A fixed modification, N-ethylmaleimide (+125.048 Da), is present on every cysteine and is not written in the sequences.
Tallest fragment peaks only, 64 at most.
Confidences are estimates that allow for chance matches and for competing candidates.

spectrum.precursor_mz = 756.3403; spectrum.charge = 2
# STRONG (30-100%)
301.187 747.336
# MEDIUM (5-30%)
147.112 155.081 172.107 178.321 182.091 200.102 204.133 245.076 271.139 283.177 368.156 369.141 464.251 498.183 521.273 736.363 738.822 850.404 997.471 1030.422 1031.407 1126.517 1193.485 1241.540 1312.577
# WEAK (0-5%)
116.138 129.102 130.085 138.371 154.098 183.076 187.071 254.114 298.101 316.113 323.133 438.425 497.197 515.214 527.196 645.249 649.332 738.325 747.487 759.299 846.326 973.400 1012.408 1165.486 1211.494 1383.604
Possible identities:
- QAADEFNSQGYPGK, confident, 99%
Molecular formula: C65H94N18O24; Backbone bonds with an ion: 13 of 13; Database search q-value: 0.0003; Protein match: Short chain dehydrogenase/reductase family (FGENESH: predicted gene_14.140, A0A0K3CM47); Residues: 49-62; Precursor neutral mass: 1510.666 Da
Peak annotations: 147.11 is y1, 204.13 is y2, 301.19 is y3, 464.25 is y4, 521.27 is y5, 649.33 is y6, 736.36 is y7, 850.40 is y8, 997.47 is y9, 1126.52 is y10, 1241.54 is y11, 1312.58 is y12, 1383.60 is y13, 200.10 is b2, 271.14 is b3, 515.21 is b5, 1211.49 is b11, 129.10 is y1-H2O, 130.09 is y1-NH3, 283.18 is y3-H2O, 182.09 is b2-H2O, 183.08 is b2-NH3, 254.11 is b3-NH3, 368.16 is b4-H2O, 369.14 is b4-NH3, 497.20 is b5-H2O, 498.18 is b5-NH3, 645.25 is b6-NH3, 759.30 is b7-NH3, 846.33 is b8-NH3, 973.40 is b9-H2O, 1030.42 is b10-H2O, 1031.41 is b10-NH3, 1193.49 is b11-H2O, 172.11 is a2, 747.34 is p-H2O^2, 155.08 is int. PG, 187.07 is int. AD, 245.08 is int. DE, 298.10 is int. ADE-H2O, 316.11 is int. ADE

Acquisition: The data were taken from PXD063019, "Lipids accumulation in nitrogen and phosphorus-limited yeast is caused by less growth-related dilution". The study covers Yarrowia lipolytica and Rhodotorula toruloides. The sample: strain: IFO0880; material: cells; method: label-free data-dependent acquisition, Orbitrap Fusion Lumos. Digestion of the proteins employed trypsin. Fragmentation was done with HCD.